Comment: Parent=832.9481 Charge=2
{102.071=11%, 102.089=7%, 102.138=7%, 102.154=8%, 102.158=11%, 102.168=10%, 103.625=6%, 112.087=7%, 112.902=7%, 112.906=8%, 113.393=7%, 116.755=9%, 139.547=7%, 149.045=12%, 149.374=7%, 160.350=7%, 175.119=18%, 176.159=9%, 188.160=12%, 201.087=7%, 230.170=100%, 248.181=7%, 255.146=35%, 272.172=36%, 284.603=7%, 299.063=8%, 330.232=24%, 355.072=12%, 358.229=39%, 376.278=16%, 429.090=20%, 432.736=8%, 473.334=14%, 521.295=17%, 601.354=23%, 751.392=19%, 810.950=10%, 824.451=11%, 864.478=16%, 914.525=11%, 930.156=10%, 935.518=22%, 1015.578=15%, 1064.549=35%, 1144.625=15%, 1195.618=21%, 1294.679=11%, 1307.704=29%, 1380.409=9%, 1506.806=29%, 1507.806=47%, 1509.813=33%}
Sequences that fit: {"(+229.16)-QYETLAEMVVPR": "99%"}
Modifications: a TMT 6/10/11-plex tag on the N-terminus
Formula: C71[13C]4H122N17[15N]O22S
Backbone bonds with an ion: 11 of 11
Precursor neutral mass: 1663.882 Da
Residues the ladder does not order: none
Annotation: 358.229 b1, 272.172 y2, 255.146 y2-NH3, 1064.549 b7, 1307.704 y11, 330.232 a1, 601.354 y5, 935.518 b6, 1195.618 b8, 751.392 b4, 175.119 y1, 521.295 b2, 864.478 b5, 1144.625 y10, 1015.578 y9, 1294.679 b9, 824.451 prec-NH3²⁺, 914.525 y8, 112.087 Imm-R-NH3

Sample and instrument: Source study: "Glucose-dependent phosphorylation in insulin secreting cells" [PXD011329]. The sample was prepared from Rattus norvegicus. Sample details: strain: INS-1E; material: cell lysate; medium: Krebs-Ringer bicarbonate HEPES buffer; multiplexed conditions: high glucose 16.7 mM and low glucose 2.5 mM at 5, 30 and 60 min. Proteins were digested with trypsin. Instrument used: LTQ Orbitrap Elite.